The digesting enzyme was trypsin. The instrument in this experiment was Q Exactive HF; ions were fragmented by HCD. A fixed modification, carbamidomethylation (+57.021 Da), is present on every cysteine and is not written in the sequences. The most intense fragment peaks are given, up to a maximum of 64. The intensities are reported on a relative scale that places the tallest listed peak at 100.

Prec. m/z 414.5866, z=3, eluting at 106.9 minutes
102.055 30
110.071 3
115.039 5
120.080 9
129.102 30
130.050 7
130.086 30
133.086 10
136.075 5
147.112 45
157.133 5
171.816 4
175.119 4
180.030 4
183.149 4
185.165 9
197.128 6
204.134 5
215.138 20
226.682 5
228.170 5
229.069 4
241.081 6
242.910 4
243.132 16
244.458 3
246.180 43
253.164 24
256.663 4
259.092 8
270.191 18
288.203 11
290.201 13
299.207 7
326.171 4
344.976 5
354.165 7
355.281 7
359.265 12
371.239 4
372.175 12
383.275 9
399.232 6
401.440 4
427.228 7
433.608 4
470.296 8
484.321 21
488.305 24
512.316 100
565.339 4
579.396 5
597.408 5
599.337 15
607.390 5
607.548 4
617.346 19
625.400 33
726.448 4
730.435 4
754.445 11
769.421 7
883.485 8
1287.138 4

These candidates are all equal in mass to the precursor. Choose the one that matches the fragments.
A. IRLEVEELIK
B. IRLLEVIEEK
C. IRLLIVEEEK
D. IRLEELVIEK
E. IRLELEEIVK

E, which is IRLELEEIVK.

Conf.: confident
Ion assignments: 512.316 b4, 147.112 y1, 246.180 y2, 625.400 b5, 102.055 immonium E, 129.102 y1-H2O, 130.086 y1-NH3, 253.164 b2-NH3, 488.305 y4, 484.321 a4, 215.138 internal-LE-CO, 617.346 y5, 270.191 b2, 243.132 internal-LE, 599.337 y5-H2O, 359.265 y3, 372.175 internal-ELE, 754.445 b6, 383.275 b3, 470.296 y4-H2O, 883.485 b7, 259.092 internal-EE, 354.165 internal-ELE-H2O, 355.281 a3, 399.232 internal-RLE, 241.081 internal-EE-H2O, 607.390 b5-H2O, 597.408 a5, 228.170 y2-H2O, 726.448 a6, 256.663 b4++, 730.435 y6